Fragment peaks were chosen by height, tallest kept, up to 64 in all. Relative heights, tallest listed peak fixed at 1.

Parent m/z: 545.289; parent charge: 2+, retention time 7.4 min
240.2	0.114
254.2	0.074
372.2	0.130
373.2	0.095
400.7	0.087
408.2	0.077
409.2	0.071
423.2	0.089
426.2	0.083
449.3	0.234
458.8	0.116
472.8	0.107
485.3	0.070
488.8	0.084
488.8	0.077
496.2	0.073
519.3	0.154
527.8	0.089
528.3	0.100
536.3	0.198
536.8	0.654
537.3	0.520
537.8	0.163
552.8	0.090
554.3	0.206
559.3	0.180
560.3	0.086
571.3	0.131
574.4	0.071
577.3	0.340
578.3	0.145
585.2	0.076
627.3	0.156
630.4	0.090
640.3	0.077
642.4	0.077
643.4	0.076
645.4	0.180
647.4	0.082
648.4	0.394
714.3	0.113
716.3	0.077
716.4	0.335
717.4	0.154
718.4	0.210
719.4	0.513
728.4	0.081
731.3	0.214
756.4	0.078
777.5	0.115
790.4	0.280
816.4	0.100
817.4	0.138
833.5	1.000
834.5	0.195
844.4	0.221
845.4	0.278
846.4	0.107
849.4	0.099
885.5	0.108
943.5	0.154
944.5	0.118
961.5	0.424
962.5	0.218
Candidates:
* KQDAQC[+57.0215]LVK (confidence 0.99)
Modified residues: carbamidomethylation on C6
Molecular formula: C45H80N14O15S
Calculated mass: 1088.5648 Da
Explained intensity: 37%
Observed mass: 1088.563 Da
Interpreted peaks: 833.5 [y7] | 961.5 [y8] | 844.4 [b7] | 962.5 [y8 isotope] | 731.3 [b6] | 718.4 [y6] | 554.3 [b5-NH3] | 536.3 [parent-H2O++] | 834.5 [y7 isotope] | 519.3 [y4] | 943.5 [b8] | 571.3 [b5] | 372.2 [b3] | 240.2 [b2-NH3] | 714.3 [b6-NH3] | 816.4 [y7-NH3 or a7] | 630.4 [y5-NH3] | 426.2 [b4-NH3] | 647.4 [y5] | 408.2 [y7-H2O++]

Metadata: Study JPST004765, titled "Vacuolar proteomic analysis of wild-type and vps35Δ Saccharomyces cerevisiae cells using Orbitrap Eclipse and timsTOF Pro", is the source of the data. In terms of species, the sample is from Saccharomyces cerevisiae. Sample conditions: strain: BY4741; material: isolated vacuoles; genotype: vps35 deletion; time: stationary phase. Cleaved with trypsin. Fragments were measured at unit resolution, so match them within 0.5 m/z.